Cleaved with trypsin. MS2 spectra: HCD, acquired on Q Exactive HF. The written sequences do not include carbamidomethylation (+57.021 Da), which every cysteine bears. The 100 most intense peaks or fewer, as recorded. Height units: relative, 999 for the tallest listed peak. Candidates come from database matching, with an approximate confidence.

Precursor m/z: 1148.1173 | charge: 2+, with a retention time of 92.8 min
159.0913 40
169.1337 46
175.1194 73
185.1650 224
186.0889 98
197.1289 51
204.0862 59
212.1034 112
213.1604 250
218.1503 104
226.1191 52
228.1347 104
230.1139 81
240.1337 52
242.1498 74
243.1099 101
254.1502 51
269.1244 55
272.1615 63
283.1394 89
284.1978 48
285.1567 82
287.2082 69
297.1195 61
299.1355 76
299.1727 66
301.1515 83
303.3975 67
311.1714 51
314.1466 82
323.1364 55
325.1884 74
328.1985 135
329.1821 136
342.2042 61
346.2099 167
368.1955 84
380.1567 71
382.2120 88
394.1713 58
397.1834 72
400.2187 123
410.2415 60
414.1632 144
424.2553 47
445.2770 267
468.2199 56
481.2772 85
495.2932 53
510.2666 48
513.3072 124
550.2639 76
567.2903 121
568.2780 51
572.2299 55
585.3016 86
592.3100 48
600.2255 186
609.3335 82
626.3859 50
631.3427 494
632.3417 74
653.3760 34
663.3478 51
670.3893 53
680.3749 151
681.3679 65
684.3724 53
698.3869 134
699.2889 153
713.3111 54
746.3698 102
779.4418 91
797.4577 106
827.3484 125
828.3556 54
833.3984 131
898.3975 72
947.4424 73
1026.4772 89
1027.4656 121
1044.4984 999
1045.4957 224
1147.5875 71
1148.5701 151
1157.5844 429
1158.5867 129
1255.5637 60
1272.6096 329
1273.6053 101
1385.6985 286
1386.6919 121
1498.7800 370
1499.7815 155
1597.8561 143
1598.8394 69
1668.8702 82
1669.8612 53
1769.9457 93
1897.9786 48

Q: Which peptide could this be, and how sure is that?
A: LVGQGATAVLLDLPNSDGEVQAK
Estimated probability: 0.99

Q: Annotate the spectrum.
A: 218.15 -> y2 +AK; 346.21 -> y3 +Q; 445.28 -> y4 +V; 631.34 -> y6 +GE; 746.37 -> y7 +D; 833.40 -> y8 +S; 947.44 -> y9 +N; 1044.50 -> y10 +P; 1157.58 -> y11 +L; 1272.61 -> y12 +D; 1385.70 -> y13 +L; 1498.78 -> y14 +L; 1597.86 -> y15 +V; 1668.87 -> y16 +A; 1769.95 -> y17 +T; 1897.98 -> y19 +GA; 213.16 -> b2 +LV; 698.39 -> b8; 797.46 -> b9 +V; 328.20 -> y3-H2O; 329.18 -> y3-NH3; 1026.48 -> y10-H2O; 1027.47 -> y10-NH3; 1255.56 -> y12-NH3; 609.33 -> b7-H2O; 680.37 -> b8-H2O; 681.37 -> b8-NH3; 779.44 -> b9-H2O; 185.17 -> a2; 670.39 -> a8; 186.09 -> int(GQ); 212.10 -> int(PN); 228.13 -> int(VQ); 230.11 -> int(GAT); 243.11 -> int(GQG); 254.15 -> int(TAV-H2O); 272.16 -> int(TAV); 284.20 -> int(AVL); 285.16 -> int(VGQ); 299.14 -> int(PNS); 299.17 -> int(VQA); 301.15 -> int(GATA); 314.15 -> int(GQGA); 325.19 -> int(LPN); 342.20 -> int(LLD); 414.16 -> int(PNSD); 600.23 -> int(PNSDGE); 632.34 -> y6 isotope; 1045.50 -> y10 isotope; 1158.59 -> y11 isotope; 1273.61 -> y12 isotope; 1386.69 -> y13 isotope; 1499.78 -> y14 isotope; 1669.86 -> y16 isotope